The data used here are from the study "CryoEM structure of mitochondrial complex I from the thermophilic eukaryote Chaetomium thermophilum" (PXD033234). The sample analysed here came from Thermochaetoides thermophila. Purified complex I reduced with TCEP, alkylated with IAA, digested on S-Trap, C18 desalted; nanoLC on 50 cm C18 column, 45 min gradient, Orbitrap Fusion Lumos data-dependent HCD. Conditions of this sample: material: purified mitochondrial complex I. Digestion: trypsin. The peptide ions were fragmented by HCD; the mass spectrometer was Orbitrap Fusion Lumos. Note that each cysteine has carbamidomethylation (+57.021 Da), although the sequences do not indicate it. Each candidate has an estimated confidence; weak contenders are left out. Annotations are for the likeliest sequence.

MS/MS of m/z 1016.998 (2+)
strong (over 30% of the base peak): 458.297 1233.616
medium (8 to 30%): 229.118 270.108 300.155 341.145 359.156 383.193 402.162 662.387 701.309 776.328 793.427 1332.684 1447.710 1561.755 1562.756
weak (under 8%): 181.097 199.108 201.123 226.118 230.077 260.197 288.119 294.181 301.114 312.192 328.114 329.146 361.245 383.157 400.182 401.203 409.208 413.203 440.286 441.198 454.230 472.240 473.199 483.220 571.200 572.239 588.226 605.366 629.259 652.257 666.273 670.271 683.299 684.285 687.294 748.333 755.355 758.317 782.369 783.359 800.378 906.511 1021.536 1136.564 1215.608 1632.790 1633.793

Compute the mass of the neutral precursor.
Multiplying (m/z − 1.00728) by 2 gives a neutral mass of 2031.981 Da.

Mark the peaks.
181.097 → int. PT-H2O
199.108 → int. PT
201.123 → a2
229.118 → b2
230.077 → int. ND
260.197 → y2
270.108 → int. DAT-H2O
288.119 → int. DAT
294.181 → int. PTI-H2O
300.155 → b3
301.114 → int. AND
312.192 → int. PTI
328.114 → int. PDD
329.146 → int. NDV
359.156 → int. DATA
361.245 → y3
383.193 → b4-H2O
400.182 → int. ANDV
401.203 → b4
402.162 → int. TAND
440.286 → y4-H2O
441.198 → int. PDDI
454.230 → b5-H2O
458.297 → y4
472.240 → b5
572.239 → int. PDDIM
605.366 → y5
629.259 → int. PDDIMG
662.387 → y6
683.299 → b7-H2O
684.285 → b7-NH3
701.309 → b7
782.369 → b8-H2O
783.359 → b8-NH3
793.427 → y7
800.378 → b8
906.511 → y8
1021.536 → y9
1136.564 → y10
1215.608 → y11-H2O
1233.616 → y11
1332.684 → y12
1447.710 → y13
1561.755 → y14
1562.756 → y14 M+1
1632.790 → y15
1633.793 → y15 M+1

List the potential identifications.
IDATANDVPDDIMGFPTIK - 0.99